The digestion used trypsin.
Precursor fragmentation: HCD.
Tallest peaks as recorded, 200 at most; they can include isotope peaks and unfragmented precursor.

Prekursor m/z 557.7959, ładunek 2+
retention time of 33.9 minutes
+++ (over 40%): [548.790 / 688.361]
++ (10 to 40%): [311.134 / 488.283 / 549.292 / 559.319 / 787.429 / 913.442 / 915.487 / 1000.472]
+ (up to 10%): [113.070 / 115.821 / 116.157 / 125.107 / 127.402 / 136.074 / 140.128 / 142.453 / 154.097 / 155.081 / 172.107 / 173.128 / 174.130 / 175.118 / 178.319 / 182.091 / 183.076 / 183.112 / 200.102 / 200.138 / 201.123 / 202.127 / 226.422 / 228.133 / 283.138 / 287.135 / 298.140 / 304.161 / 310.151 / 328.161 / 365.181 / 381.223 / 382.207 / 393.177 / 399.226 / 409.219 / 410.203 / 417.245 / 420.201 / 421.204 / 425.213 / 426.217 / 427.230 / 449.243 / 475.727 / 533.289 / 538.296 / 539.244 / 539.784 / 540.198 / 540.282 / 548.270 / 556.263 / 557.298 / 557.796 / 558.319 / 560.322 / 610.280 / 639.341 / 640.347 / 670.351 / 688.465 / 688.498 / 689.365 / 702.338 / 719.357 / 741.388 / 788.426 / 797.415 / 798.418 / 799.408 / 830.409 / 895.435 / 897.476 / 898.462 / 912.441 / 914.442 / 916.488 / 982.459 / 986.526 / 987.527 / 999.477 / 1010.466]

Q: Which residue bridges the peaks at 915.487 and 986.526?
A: The residue matching the gap of 71.039 is alanine (A), residue mass 71.037.

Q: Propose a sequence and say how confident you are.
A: QAQVEAALER
Confidence in the match: 0.99
Also possible: none found

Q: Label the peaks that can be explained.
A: 172.107 -> a2+; 175.118 -> y1+; 182.091 -> b2-H2O+; 183.076 -> b2-NH3+; 200.102 -> b2+; 200.138 -> QV-CO internal; 228.133 -> QV internal; 287.135 -> y2-NH3+; 304.161 -> y2+; 310.151 -> b3-H2O+; 311.134 -> b3-NH3+; 328.161 -> b3+; 409.219 -> b4-H2O+; 410.203 -> b4-NH3+; 417.245 -> y3+; 427.230 -> b4+; 449.243 -> y8-H2O++; 488.283 -> y4+; 539.244 -> b5-NH3+; 548.790 -> precursor-H2O++; 549.292 -> precursor-H2O++ 13C; 557.796 -> precursor++; 610.280 -> b6-NH3+; 670.351 -> y6-H2O+; 688.361 -> y6+; 689.365 -> y6+ 13C; 787.429 -> y7+; 788.426 -> y7+ 13C; 897.476 -> y8-H2O+; 898.462 -> y8-NH3+; 915.487 -> y8+; 916.488 -> y8+ 13C; 986.526 -> y9+; 987.527 -> y9+ 13C

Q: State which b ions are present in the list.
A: b2, b3 and b4.

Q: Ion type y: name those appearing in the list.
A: y1, y2, y3, y4, y6, y7, y8 and y9.

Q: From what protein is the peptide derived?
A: Uncharacterized protein (Rt10032_c13g4991, A0A511KN79, Rhodotorula toruloides), residues 59 to 68 (shared; other genes: 2).

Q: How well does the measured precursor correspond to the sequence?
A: The calculated m/z is 557.7962, so the error is -0.5 ppm.